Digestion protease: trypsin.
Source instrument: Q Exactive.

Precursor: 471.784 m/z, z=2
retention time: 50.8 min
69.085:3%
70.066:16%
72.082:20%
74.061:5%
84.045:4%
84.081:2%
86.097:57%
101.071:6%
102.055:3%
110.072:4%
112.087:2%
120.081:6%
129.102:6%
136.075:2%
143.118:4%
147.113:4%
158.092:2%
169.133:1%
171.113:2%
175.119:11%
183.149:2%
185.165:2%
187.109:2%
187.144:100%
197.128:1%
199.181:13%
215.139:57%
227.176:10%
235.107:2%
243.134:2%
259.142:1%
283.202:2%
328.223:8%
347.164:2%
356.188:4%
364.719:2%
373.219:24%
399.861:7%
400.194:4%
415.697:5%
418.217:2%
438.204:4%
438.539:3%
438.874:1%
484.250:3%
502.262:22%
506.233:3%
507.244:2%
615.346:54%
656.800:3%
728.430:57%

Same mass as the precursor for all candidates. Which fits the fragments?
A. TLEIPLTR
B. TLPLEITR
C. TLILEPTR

TLILEPTR, candidate C.

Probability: 0.99
Fragment matches: a2 187.144, y6 728.430, imm. L/I 86.097, b2 215.139, y5 615.346, y3 373.219, y4 502.262, imm. P 70.066, internal LI-28 199.181, y1 175.119, internal LI 227.176, b3 328.223, a1 74.061, imm. E-18 84.045, y4-18 484.250, imm. E 102.055, imm. R-17 112.087, y1-17 158.092, internal LE 243.134, y6(2+) 364.719, b2-18 197.128, y2-17 259.142